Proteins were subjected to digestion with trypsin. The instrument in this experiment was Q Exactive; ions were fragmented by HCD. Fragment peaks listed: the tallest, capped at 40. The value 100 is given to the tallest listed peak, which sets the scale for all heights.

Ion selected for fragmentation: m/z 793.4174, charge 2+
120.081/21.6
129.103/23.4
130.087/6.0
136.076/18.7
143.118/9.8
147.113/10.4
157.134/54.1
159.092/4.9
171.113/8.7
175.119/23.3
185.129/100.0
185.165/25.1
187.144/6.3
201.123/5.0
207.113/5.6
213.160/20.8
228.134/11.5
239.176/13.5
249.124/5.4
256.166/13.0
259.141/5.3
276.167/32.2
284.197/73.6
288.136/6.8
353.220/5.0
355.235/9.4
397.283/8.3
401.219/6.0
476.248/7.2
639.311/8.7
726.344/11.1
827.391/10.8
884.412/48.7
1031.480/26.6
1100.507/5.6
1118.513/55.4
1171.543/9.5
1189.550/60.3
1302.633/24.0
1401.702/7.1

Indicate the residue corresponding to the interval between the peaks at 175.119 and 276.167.
Difference 101.048, in line with threonine (T) (residue mass 101.048).

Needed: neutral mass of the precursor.
1584.820 Da, which is the difference m/z − 1.00728 multiplied by 2.

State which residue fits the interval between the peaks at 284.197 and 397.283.
Peak-to-peak difference 113.086; matches leucine or isoleucine (L/I), residue mass 113.084.

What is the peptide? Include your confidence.
AIVIASFGTSYAETR - 99%

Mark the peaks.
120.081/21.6 imm(F)
129.103/23.4 unassigned
130.087/6.0 unassigned
136.076/18.7 imm(Y)
143.118/9.8 unassigned
147.113/10.4 unassigned
157.134/54.1 a2
159.092/4.9 unassigned
171.113/8.7 unassigned
175.119/23.3 y1
185.129/100.0 b2
185.165/25.1 int(IV-28)
187.144/6.3 unassigned
201.123/5.0 unassigned
207.113/5.6 unassigned
213.160/20.8 int(IV)
228.134/11.5 unassigned
239.176/13.5 unassigned
249.124/5.4 unassigned
256.166/13.0 unassigned
259.141/5.3 y2-17
276.167/32.2 y2
284.197/73.6 b3
288.136/6.8 unassigned
353.220/5.0 unassigned
355.235/9.4 unassigned
397.283/8.3 b4
401.219/6.0 unassigned
476.248/7.2 y4
639.311/8.7 y5
726.344/11.1 y6
827.391/10.8 y7
884.412/48.7 y8
1031.480/26.6 y9
1100.507/5.6 y10-18
1118.513/55.4 y10
1171.543/9.5 y11-18
1189.550/60.3 y11
1302.633/24.0 y12
1401.702/7.1 y13